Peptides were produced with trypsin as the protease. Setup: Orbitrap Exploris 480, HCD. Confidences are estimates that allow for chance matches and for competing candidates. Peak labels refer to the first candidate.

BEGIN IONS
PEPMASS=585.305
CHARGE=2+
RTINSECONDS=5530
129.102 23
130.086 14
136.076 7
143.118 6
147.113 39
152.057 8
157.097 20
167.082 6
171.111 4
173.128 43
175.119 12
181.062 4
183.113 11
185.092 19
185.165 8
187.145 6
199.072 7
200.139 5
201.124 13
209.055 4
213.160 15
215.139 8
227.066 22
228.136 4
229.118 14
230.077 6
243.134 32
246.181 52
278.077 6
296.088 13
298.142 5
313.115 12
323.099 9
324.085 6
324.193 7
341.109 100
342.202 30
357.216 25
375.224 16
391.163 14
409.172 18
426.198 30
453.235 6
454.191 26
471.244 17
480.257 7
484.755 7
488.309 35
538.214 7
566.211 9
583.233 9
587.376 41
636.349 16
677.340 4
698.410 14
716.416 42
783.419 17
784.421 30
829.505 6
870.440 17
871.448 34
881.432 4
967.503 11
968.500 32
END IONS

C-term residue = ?
K, lysine.

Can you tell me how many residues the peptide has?
The peptide has 10 residues.

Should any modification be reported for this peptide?
Yes. On the peptide: cyclisation to pyroglutamate on the N-terminus.

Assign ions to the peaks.
y1-H2O+ 129.102, y1-NH3+ 130.086, y1+ 147.113, int VL-CO 185.165, a2+ 199.072, int NL-CO 200.139, int EV-CO 201.124, b2-H2O+ 209.055, int VL 213.160, int LE-CO 215.139, b2+ 227.066, int NL 228.136, int EV 229.118, int DN 230.077, int LE 243.134, y2+ 246.181, a3+ 313.115, b3-H2O+ 323.099, b3-NH3+ 324.085, int LEV-H2O 324.193, b3+ 341.109, int LEV 342.202, y3-H2O+ 357.216, y3+ 375.224, a4+ 426.198, b4+ 454.191, int EVLE 471.244, y4+ 488.309, b5-NH3+ 566.211, b5+ 583.233, y5+ 587.376, y6-H2O+ 698.410, y6+ 716.416, y7+ 829.505

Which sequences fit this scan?
[Gln->pyro-Glu]-QDNLEVLEVK
Assignment confidence: 99%

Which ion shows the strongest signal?
m/z 341.109 represents b3+, namely the first 3 residues (QDN), charge 1+.

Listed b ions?
b2, b3, b4 and b5.

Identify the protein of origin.
Cell division topological specificity factor (minE, Q1LSF7), residues 69 to 78.